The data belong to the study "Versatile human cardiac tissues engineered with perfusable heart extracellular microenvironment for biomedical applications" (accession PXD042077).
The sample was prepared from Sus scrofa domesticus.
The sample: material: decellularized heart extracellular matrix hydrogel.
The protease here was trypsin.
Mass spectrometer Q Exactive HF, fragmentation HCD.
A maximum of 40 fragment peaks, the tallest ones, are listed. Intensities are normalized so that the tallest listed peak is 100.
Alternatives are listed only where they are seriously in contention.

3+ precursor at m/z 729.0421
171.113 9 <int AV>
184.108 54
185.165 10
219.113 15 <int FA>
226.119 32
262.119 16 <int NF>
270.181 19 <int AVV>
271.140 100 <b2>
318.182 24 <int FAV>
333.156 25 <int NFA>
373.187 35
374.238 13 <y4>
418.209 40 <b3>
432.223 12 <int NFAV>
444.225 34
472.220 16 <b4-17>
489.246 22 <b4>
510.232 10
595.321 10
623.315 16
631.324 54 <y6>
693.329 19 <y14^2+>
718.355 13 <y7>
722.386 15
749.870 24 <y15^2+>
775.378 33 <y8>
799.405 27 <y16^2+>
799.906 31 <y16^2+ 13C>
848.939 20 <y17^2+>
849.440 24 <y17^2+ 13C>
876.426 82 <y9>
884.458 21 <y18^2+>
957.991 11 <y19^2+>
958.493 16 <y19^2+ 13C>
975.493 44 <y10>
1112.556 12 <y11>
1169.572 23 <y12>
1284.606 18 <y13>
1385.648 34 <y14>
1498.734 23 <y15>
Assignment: [+57.0215]-VNFAVVITDGHVTGSPC[+57.0215]GGIK
Posterior probability: 0.55
Precursor neutral mass: 2184.104 Da